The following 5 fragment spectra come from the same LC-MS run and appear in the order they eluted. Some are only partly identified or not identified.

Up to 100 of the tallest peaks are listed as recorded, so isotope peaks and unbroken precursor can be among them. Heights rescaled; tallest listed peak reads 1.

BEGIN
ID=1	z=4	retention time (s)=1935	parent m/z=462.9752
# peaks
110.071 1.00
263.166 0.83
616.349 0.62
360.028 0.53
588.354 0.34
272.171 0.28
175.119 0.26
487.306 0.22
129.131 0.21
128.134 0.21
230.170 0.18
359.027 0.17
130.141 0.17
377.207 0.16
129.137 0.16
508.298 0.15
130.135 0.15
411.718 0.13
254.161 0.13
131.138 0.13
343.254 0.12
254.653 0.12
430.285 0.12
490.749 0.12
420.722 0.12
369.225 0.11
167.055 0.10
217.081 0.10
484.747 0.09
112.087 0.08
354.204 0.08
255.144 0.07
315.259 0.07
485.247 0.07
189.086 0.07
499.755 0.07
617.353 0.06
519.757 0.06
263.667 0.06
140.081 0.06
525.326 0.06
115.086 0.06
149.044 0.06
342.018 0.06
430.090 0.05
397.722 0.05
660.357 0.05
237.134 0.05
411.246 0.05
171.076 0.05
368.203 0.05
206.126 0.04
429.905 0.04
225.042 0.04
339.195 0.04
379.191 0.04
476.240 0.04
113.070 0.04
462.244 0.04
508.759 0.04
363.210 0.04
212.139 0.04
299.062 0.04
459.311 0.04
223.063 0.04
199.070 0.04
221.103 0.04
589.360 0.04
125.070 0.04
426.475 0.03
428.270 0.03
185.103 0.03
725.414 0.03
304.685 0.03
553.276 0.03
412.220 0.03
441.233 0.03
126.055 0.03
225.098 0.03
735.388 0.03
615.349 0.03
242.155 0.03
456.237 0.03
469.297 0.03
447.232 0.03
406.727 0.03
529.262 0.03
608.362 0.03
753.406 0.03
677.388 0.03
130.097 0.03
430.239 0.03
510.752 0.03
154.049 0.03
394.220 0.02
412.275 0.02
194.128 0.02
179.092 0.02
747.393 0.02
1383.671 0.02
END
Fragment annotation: 175.119 = y1 +R, 272.171 = y2 +P, 428.270 = y3 +R, 525.326 = y4 +P, 263.166 = y4^2, 343.254 = b1 +[+229.1629]-L, 430.285 = b2 +S, 487.306 = b3 +G, 616.349 = b4 +E, 753.406 = b5 +H, 377.207 = b5^2, 420.722 = b6^2 +S, 254.161 = y2-H2O, 255.144 = y2-NH3, 411.246 = y3-NH3, 206.126 = y3-NH3^2, 508.298 = y4-NH3, 254.653 = y4-NH3^2, 608.362 = y5-H3PO4, 304.685 = y5-H3PO4^2, 456.237 = y8-H3PO4^2, 499.755 = y9-H3PO4^2, 412.275 = b2-H2O, 469.297 = b3-H2O, 368.203 = b5-H2O^2, 411.718 = b6-H2O^2, 476.240 = b7-H2O^2, 519.757 = b8-H2O^2, 315.259 = a1, 459.311 = a3, 588.354 = a4, 725.414 = a5, 189.086 = internal SE-CO, 199.070 = internal SE-H2O, 217.081 = internal SE, 225.098 = internal HS, 110.071 = immonium H, 112.087 = immonium R-NH3, 230.170 = tag ion, 128.134 = reporter, 129.131 = reporter, 129.137 = reporter, 130.135 = reporter, 130.141 = reporter, 131.138 = reporter, 263.667 = y4^2 13C, 412.220 = b6-H2O^2 13C, 589.360 = a4 13C, 617.353 = b4 13C
Suggested sequence: [+229.1629]-LSGEHSESST[+79.9663]PRPR
ID confidence: strong, 95%
Molecular formula: C70[13C]4H123N23[15N]O29P
Precursor error: -0.7 ppm

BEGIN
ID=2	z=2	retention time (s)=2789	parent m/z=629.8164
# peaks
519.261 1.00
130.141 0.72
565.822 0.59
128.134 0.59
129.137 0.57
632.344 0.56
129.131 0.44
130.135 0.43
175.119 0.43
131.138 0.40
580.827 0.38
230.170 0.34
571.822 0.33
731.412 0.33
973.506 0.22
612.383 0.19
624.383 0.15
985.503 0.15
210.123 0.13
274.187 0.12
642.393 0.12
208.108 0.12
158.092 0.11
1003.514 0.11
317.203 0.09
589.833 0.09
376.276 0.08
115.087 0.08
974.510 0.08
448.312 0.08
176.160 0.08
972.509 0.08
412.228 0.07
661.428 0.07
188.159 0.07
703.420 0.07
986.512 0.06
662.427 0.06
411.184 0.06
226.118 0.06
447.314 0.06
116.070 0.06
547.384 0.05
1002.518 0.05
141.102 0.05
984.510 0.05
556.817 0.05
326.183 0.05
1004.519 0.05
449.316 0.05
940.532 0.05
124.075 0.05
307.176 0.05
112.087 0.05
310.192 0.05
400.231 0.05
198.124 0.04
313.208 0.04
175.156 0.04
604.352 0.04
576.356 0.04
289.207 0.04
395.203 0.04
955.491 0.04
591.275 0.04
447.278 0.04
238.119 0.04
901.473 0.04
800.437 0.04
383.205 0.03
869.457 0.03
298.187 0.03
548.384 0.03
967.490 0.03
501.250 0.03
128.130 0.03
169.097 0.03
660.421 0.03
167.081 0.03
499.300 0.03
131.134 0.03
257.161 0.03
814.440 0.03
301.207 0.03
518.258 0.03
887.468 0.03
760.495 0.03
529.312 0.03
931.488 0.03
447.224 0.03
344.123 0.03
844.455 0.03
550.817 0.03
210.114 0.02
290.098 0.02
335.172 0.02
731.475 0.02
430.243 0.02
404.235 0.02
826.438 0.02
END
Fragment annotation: 175.119 = y1 +R, 274.187 = y2 +V, 317.203 = b1 +[+229.1629]-S, 404.235 = b2 +S, 519.261 = b3 +D, 632.344 = b4 +I, 731.412 = b5 +V, 158.092 = y1-NH3, 257.161 = y2-NH3, 430.243 = y4-H3PO4, 529.312 = y5-H3PO4, 642.393 = y6-H3PO4, 844.455 = y8-H3PO4, 501.250 = b3-H2O, 800.437 = b6-H2O, 887.468 = b7-H3PO4, 289.207 = a1, 604.352 = a4, 703.420 = a5, 580.827 = parent-H3PO4^2, 112.087 = immonium R-NH3, 230.170 = tag ion, 128.130 = reporter, 128.134 = reporter, 129.131 = reporter, 129.137 = reporter, 130.135 = reporter, 130.141 = reporter, 131.134 = reporter, 131.138 = reporter
Suggested sequence: [+229.1629]-SSDIVSS[+79.9663]VR
ID confidence: weak, 60%
Other candidates: [+229.1629]-SSDIVS[+79.9663]SVR - weak, 40%
These differ only in where the modification sits.

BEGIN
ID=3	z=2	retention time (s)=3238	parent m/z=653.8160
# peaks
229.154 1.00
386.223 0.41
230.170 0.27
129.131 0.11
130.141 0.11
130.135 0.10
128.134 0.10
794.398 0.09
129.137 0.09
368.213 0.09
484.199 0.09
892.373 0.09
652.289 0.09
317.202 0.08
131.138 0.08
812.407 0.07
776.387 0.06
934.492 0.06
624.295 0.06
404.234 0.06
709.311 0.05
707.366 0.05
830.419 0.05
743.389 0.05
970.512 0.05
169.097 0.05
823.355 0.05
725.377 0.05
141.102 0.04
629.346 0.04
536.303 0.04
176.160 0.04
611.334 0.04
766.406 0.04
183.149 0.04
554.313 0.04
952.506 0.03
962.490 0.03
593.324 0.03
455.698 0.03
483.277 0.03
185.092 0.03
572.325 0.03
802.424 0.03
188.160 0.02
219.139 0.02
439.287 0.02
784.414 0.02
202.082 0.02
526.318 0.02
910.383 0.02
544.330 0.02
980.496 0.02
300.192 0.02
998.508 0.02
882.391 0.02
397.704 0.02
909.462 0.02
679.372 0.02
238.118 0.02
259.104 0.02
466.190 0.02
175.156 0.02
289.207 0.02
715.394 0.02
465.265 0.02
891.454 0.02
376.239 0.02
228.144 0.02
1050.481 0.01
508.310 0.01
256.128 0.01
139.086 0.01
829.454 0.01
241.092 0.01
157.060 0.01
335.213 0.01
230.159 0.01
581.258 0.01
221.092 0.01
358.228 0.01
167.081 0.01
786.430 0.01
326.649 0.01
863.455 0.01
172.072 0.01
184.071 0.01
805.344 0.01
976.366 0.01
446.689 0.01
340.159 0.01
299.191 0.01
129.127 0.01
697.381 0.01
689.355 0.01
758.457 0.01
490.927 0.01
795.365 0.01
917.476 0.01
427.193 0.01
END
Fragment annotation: 229.154 = y2 +PL, 300.192 = y3 +A, 317.202 = b1 +[+229.1629]-S, 484.199 = b2 +S[+79.9663], 581.258 = b3 +P, 709.311 = b5 +AG, 823.355 = b6 +N, 910.383 = b7 +S, 386.223 = b2-H3PO4, 466.190 = b2-H2O, 483.277 = b3-H3PO4, 554.313 = b4-H3PO4, 611.334 = b5-H3PO4, 725.377 = b6-H3PO4, 805.344 = b6-H2O, 812.407 = b7-H3PO4, 892.373 = b7-H2O, 909.462 = b8-H3PO4, 980.496 = b9-H3PO4, 289.207 = a1, 882.391 = a7, 141.102 = internal PA-CO, 167.081 = internal SP-H2O, 169.097 = internal PA, 172.072 = internal GN, 184.071 = internal NS-H2O, 185.092 = internal SP, 202.082 = internal NS, 238.118 = internal SPA-H2O, 241.092 = internal GNS-H2O, 256.128 = internal SPA, 259.104 = internal GNS, 340.159 = internal PAGN, 427.193 = internal PAGNS, 230.170 = tag ion, 128.134 = reporter, 129.127 = reporter, 129.131 = reporter, 129.137 = reporter, 130.135 = reporter, 130.141 = reporter, 131.138 = reporter, 230.159 = y2 13C
Suggested sequence: [+229.1629]-SS[+79.9663]PAGNSPAPL
ID confidence: very strong, 98%
Molecular formula: C50[13C]4H89N13[15N]O21P
Precursor error: +0.4 ppm

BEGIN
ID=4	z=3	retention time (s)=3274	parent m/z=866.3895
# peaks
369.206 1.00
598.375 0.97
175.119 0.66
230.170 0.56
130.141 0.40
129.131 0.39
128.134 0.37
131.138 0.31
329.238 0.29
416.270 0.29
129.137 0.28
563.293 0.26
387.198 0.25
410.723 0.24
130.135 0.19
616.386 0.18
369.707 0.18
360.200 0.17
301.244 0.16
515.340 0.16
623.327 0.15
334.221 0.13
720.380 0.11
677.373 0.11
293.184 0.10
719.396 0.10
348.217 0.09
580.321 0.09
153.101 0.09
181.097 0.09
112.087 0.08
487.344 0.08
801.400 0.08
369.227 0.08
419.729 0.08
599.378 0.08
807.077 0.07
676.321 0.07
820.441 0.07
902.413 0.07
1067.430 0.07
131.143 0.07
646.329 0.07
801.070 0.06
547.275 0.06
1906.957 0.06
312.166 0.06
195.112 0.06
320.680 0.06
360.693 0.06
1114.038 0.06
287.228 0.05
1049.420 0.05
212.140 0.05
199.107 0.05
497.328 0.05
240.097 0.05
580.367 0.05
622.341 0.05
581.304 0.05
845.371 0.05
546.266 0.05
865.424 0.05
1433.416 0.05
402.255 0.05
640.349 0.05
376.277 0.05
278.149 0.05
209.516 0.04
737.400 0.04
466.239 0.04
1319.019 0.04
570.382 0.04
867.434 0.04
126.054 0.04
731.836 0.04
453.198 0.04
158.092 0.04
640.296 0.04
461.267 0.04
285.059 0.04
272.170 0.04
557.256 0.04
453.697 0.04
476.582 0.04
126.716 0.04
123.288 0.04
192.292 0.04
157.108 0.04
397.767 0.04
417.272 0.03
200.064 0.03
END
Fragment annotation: 175.119 = y1 +R, 387.198 = y3 +PD, 640.349 = y5 +PR, 320.680 = y5^2, 737.400 = y6 +P, 369.206 = y6^2, 329.238 = b1 +[+229.1629]-V, 416.270 = b2 +S, 515.340 = b3 +V, 157.108 = y1-H2O, 158.092 = y1-NH3, 622.341 = y5-H2O, 623.327 = y5-NH3, 312.166 = y5-NH3^2, 719.396 = y6-H2O, 720.380 = y6-NH3, 360.200 = y6-H2O^2, 360.693 = y6-NH3^2, 820.441 = y7-H3PO4, 410.723 = y7-H3PO4^2, 676.321 = y12-H3PO4^2, 902.413 = y16-H3PO4^2, 497.328 = b3-H2O, 598.375 = b4-H3PO4, 301.244 = a1, 487.344 = a3, 195.112 = internal PP, 453.198 = internal PPEE, 466.239 = internal PRPD, 563.293 = internal PPRPD, 112.087 = immonium R-NH3, 230.170 = tag ion, 128.134 = reporter, 129.131 = reporter, 129.137 = reporter, 130.135 = reporter, 130.141 = reporter, 131.138 = reporter, 131.143 = reporter, 369.707 = y6^2 13C, 417.272 = b2 13C, 599.378 = b4-H3PO4 13C
Suggested sequence: [+229.1629]-VSVT[+79.9663]PPEESQNSDT[+79.9663]PPRPDR
ID confidence: strong, 95%
Molecular formula: C99[13C]4H168N29[15N]O44P2
Precursor error: +2.2 ppm

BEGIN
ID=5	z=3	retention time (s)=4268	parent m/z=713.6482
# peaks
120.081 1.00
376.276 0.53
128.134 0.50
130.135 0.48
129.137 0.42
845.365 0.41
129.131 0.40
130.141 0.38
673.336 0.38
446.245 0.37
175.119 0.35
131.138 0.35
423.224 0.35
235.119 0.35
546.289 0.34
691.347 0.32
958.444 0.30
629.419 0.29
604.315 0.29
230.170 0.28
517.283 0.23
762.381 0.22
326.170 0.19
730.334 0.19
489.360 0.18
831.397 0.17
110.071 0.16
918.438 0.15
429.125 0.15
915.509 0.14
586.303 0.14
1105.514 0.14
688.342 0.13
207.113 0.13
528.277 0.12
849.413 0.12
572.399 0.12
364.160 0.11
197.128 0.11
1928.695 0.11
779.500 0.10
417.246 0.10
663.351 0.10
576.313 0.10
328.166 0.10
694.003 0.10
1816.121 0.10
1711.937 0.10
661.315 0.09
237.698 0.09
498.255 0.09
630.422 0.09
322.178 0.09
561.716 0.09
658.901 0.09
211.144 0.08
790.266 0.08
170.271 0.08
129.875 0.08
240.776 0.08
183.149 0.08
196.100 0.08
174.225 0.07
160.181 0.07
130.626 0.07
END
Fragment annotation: 175.119 = y1 +R, 417.246 = y3 +LE, 546.289 = y4 +E, 661.315 = y5 +D, 446.245 = b2 +[+229.1629]-TD, 517.283 = b3 +A, 604.315 = b4 +S, 691.347 = b5 +S, 762.381 = b6 +A, 849.413 = b7 +S, 528.277 = y4-H2O, 730.334 = y6-H3PO4, 845.365 = y7-H3PO4, 958.444 = y8-H3PO4, 1105.514 = y9-H3PO4, 586.303 = b4-H2O, 673.336 = b5-H2O, 831.397 = b7-H2O, 918.438 = b8-H2O, 663.351 = a5, 120.081 = immonium F, 230.170 = tag ion, 128.134 = reporter, 129.131 = reporter, 129.137 = reporter, 130.135 = reporter, 130.141 = reporter, 131.138 = reporter
Suggested sequence: [+229.1629]-TDASSASSFLDS[+79.9663]DELER
ID confidence: very strong, 99%
Molecular formula: C82[13C]4H137N21[15N]O39P
Precursor error: -1.3 ppm

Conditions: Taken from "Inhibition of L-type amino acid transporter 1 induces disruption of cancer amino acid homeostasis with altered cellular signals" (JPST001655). Taxon: Homo sapiens. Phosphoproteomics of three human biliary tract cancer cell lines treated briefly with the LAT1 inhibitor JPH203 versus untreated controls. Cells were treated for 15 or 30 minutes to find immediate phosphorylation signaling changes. Sample conditions: material: biliary tract cancer cells; strain: KKU-100; time: 30 min; extract: Fe(III)-IMAC phosphopeptide enrichment. The proteins underwent trypsin digestion. Acquisition was done on Q Exactive.